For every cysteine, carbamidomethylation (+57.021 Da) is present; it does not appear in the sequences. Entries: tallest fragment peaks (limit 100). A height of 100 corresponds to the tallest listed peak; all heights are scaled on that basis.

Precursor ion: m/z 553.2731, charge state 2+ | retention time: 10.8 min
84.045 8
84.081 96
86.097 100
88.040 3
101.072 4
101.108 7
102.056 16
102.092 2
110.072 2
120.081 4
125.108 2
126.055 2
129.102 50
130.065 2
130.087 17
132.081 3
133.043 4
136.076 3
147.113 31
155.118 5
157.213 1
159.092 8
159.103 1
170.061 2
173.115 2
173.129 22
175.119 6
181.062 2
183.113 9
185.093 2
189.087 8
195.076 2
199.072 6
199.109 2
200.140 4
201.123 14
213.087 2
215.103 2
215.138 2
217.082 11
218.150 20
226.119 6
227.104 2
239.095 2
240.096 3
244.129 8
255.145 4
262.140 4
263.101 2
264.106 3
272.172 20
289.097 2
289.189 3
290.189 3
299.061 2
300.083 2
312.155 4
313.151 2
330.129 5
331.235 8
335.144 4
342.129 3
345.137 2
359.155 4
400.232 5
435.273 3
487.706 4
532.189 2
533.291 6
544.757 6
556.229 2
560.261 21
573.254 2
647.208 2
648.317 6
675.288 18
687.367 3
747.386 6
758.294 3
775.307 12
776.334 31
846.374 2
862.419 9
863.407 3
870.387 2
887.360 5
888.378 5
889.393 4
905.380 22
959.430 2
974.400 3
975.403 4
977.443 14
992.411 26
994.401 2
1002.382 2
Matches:
* KDDVDSDIAK 0.99
Modified residues: none; Bond coverage: 8 of 9; Measured neutral mass: 1104.532 Da
Assignments:
147.113  y1+
218.150  y2+
331.235  y3+
533.291  y5+
648.317  y6+
747.386  y7+
862.419  y8+
977.443  y9+
244.129  b2+
359.155  b3+
573.254  b5+
775.307  b7+
959.430  b9+
129.102  y1-H2O+
130.087  y1-NH3+
200.140  y2-H2O+
201.123  y2-NH3+
226.119  b2-H2O+
227.104  b2-NH3+
342.129  b3-NH3+
556.229  b5-NH3+
758.294  b7-NH3+
870.387  b8-H2O+
101.108  a1+
544.757  prec-NH3++
330.129  DDV internal
84.081  immonium K-NH3
86.097  immonium L/I
88.040  immonium D
Likely also present: LSETDCQPR/2 at m/z 553.25, with y1+ 175.119, y2+ 272.172, y3+ 400.232, y4+ 560.261, y5+ 675.288, y6+ 776.334, y7+ 905.380, y8+ 992.411

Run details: The digestion used trypsin. The method of fragmentation was HCD.